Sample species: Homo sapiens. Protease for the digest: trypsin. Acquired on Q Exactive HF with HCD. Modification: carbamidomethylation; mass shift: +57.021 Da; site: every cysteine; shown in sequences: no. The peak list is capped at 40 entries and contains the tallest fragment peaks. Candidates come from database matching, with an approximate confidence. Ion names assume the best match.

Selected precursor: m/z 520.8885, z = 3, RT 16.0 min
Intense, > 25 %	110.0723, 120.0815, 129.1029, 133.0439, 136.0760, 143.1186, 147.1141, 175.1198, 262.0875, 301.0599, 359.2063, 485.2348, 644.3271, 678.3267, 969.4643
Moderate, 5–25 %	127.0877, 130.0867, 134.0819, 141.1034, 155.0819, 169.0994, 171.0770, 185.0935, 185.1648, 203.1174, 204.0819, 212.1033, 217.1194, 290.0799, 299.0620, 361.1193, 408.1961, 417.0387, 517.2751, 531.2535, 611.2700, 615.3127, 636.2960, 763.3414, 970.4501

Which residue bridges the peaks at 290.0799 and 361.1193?
The gap comes to 71.0394. The residue that fits is alanine (A), residue mass 71.0371.

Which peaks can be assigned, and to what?
175.1198,y1
359.2063,y3
531.2535,y5
678.3267,y6
408.1961,y7²⁺
969.4643,y9
485.2348,y9²⁺
636.2960,y12²⁺
290.0799,b2
361.1193,b3
133.0439,a1
262.0875,a2
127.0877,PG-CO internal
141.1034,AP-CO internal
155.0819,PG internal
169.0994,AP internal
185.0935,PS internal
110.0723,imm H
120.0815,imm F

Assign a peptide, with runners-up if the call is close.
CEACAPGHFGDPSR - 99%

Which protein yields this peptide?
Laminin subunit beta-2 (LAMB2, P55268), residues 965 to 978.